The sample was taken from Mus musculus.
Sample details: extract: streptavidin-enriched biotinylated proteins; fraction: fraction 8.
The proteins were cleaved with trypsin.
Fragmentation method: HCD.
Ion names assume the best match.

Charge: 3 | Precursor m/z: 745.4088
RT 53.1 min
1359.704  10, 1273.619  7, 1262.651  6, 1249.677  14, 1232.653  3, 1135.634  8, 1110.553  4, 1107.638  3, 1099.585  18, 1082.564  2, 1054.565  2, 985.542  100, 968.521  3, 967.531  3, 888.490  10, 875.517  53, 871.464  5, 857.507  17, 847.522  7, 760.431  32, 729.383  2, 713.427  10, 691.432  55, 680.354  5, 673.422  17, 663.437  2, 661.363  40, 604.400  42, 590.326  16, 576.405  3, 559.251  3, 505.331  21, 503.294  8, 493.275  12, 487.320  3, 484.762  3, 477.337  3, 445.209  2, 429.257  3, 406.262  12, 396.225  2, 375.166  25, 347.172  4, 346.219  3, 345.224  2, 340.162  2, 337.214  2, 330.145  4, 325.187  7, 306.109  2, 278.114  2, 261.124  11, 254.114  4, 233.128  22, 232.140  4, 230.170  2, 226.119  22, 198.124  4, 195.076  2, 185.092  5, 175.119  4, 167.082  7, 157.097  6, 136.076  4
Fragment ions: 985.54 y10 | 691.43 b4 | 875.52 b6 | 604.40 b3 | 661.36 y7 | 760.43 y8 | 375.17 internal PYN | 226.12 internal PQ | 233.13 internal PY-28 | 505.33 b2 | 1099.59 y11 | 857.51 b6-18 | 673.42 b4-18 | 590.33 y6 | 1249.68 b9 | 493.28 y10^2 | 406.26 b1 | 261.12 internal PY | 888.49 y9 | 1359.70 y13 | 503.29 y5 | 1135.63 b8 | 325.19 internal PQV | 167.08 internal SP-18 | 847.52 a6 | 1262.65 y12 | 157.10 internal SP-28 | 185.09 internal SP | 871.46 y9-17 | 680.35 y13^2 | 175.12 y1 | 198.12 internal PQ-28 | 136.08 immonium Y | 232.14 y2 | 968.52 y10-17 | 559.25 internal PSPYN | 484.76 y10-17^2 | 576.41 a3 | 477.34 a2 | 1107.64 a8 | 487.32 b2-18 | 1232.65 b9-17 | 967.53 y10-18 | 663.44 a4 | 340.16 internal NPQ | 345.22 y3 | 1082.56 y11-17 | 278.11 internal YN | 396.23 internal PQVA | 445.21 internal PSPY
Possible sequences: {"[+304.2071]-TVVSPSPYNPQVASGTLGR": 0.99}
Error: +0.8 ppm
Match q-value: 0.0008
Organism: Mus musculus
Observed mass: 2233.205 Da
Order taken from the database: P5-S6, G15-T16